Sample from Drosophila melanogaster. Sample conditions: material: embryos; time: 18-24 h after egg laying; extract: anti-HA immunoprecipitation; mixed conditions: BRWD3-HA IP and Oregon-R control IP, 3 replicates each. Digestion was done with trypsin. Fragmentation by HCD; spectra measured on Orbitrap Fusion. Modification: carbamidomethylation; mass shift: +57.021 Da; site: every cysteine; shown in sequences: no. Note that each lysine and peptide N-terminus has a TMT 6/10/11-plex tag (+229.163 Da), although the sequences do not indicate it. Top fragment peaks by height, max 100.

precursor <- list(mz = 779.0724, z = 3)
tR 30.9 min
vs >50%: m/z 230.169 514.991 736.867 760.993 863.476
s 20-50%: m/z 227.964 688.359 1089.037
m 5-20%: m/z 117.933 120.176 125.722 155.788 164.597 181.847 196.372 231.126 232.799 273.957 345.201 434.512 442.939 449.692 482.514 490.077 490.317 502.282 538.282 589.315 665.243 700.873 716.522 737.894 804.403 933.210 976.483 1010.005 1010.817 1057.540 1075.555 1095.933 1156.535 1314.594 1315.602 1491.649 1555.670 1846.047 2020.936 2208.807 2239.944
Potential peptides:
#1 SGGASGTGTAQRPN[Deamidated]GTSQNK | probable
Mods: deamidation on N14 | Chemical formula: C88[13C]8H161N29[15N]2O36 | Calculated monoisotopic mass: 2334.1930 Da | Explained intensity: 37% | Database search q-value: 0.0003
Fragment matches: 490.317 y2, 863.476 y6, 1075.555 y8, 538.282 y8²⁺, 1010.005 y19²⁺, 502.282 b4, 589.315 b5, 804.403 b8, 976.483 b10, 736.867 b14²⁺, 1057.540 y8-H2O, 230.169 intact tag